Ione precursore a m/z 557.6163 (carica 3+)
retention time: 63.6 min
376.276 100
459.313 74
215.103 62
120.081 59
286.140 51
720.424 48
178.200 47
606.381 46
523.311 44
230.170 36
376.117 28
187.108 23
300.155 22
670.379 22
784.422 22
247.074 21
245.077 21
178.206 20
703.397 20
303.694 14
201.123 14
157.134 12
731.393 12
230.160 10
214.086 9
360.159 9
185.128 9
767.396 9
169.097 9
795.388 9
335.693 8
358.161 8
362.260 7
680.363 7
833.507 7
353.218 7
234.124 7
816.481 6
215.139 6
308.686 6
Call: VDALMDEINFM(ox)K(tmt), probability 99%
Molecular formula: C70[13C]4H120N15[15N]O23S2 | Error: +0.7 ppm | Matched intensity: 79% | Bonds covered: 6 of 11 | Measured neutral mass: 1669.827 Da
Interpreted peaks:
| m/z | ion |
|---|---|
| 376.276 | y1 |
| 523.311 | y2 |
| 670.379 | y3 |
| 335.693 | y3^2 |
| 784.422 | y4 |
| 215.103 | b2 |
| 286.140 | b3 |
| 459.313 | y2-64 |
| 606.381 | y3-64 |
| 303.694 | y3-64^2 |
| 720.424 | y4-64 |
| 767.396 | y4-17 |
| 833.507 | y5-64 |
| 187.108 | a2 |
| 157.134 | internal AL-28 |
| 185.128 | internal AL |
| 245.077 | internal DE |
| 247.074 | internal MD |
| 300.155 | internal DAL |
| 358.161 | internal DEI |
| 360.159 | internal LMD |
| 376.117 | internal MDE |
| 120.081 | immonium F |
| 230.170 | cleaved tag |

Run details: The sample originates from Mus musculus. The sample: run type: fraction series; material: liver; genotype: Hlcs floxed; time: 24 h fasted; tmt mix: eGFP-injected control and iCre-injected Hlcs liver knockout; fraction: 16. Digest: trypsin. Instrument: Orbitrap Fusion Lumos, HCD.